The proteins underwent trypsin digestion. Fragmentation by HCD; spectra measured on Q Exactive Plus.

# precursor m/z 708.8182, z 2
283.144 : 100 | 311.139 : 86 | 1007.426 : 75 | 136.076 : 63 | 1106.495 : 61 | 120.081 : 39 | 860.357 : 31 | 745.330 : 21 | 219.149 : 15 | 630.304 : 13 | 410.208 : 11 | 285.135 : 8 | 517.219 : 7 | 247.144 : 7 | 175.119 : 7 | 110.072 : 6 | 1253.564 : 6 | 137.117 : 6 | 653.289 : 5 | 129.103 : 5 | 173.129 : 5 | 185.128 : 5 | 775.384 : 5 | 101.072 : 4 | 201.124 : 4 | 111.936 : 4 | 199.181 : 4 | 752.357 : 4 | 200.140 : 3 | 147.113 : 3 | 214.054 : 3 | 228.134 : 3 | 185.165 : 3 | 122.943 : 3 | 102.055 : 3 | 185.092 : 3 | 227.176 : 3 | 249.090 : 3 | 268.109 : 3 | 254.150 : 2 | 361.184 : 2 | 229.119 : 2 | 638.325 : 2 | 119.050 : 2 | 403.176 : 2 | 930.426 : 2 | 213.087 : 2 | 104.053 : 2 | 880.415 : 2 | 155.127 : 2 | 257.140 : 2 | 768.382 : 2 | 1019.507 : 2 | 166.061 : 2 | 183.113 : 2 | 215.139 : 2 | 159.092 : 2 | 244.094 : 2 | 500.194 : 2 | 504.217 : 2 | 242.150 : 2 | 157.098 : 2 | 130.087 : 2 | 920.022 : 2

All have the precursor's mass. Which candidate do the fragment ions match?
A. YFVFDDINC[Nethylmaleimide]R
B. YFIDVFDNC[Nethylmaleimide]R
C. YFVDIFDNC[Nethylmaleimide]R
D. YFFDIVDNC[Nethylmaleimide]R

YFVFDDINC[Nethylmaleimide]R (A).

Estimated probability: 99%
Ions assigned: 120.081 -> imm. F; 136.076 -> imm. Y; 175.119 -> y1; 200.140 -> internal-IN-CO; 201.124 -> internal-DI-CO; 219.149 -> internal-FV-CO; 228.134 -> internal-IN; 229.119 -> internal-DI; 247.144 -> internal-FV; 283.144 -> a2; 311.139 -> b2; 403.176 -> y2; 410.208 -> b3; 500.194 -> y3-NH3; 504.217 -> y7(2+); 517.219 -> y3; 630.304 -> y4; 745.330 -> y5; 860.357 -> y6; 1007.426 -> y7; 1106.495 -> y8; 1253.564 -> y9